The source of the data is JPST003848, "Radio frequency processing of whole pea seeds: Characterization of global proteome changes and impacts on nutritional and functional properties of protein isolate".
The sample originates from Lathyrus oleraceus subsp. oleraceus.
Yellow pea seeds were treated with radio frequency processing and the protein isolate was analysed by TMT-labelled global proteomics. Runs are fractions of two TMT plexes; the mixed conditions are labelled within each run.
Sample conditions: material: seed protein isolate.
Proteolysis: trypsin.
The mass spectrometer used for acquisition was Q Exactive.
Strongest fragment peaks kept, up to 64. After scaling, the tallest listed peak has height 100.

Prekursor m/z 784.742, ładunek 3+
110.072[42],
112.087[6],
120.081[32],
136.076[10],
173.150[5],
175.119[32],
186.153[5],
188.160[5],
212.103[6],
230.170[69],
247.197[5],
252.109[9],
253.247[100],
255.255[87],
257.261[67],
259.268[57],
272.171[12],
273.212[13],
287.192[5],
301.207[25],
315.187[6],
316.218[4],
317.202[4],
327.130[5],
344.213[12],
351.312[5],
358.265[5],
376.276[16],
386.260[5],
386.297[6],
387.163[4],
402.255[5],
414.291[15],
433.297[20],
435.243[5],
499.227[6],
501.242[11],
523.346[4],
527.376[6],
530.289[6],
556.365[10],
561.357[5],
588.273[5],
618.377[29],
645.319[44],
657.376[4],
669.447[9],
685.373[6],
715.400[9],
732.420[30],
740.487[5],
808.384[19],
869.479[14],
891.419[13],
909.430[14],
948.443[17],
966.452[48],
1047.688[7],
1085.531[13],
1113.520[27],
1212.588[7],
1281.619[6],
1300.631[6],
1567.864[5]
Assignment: (tmt)-NWDYTGFVSAIHNGQGK(tmt)
ID confidence: almost certain
PTMs: a TMT 6/10/11-plex tag on the N-terminus and a TMT 6/10/11-plex tag on K17; Chemical formula: C101[13C]8H160N26[15N]2O30; Calculated mass: 2351.2064 Da; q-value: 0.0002; Order not fixed by the main ion series: S9-I11
Fragment matches: [(230.170, "whole tag"), (966.452, "b6"), (645.319, "b3"), (110.072, "imm(H)"), (120.081, "imm(F)"), (732.420, "y5"), (618.377, "y4"), (1113.520, "b7"), (433.297, "y2"), (808.384, "b4"), (948.443, "b6-H2O"), (376.276, "y1"), (909.430, "b5"), (869.479, "y6"), (1085.531, "a7"), (891.419, "b5-H2O"), (344.213, "b1"), (136.076, "imm(Y)"), (715.400, "y5-NH3"), (1212.588, "b8"), (530.289, "b2"), (1281.619, "b9-H2O"), (685.373, "y11-NH3(2+)"), (358.265, "y1-H2O"), (435.243, "y6(2+)"), (561.357, "y3"), (316.218, "a1")]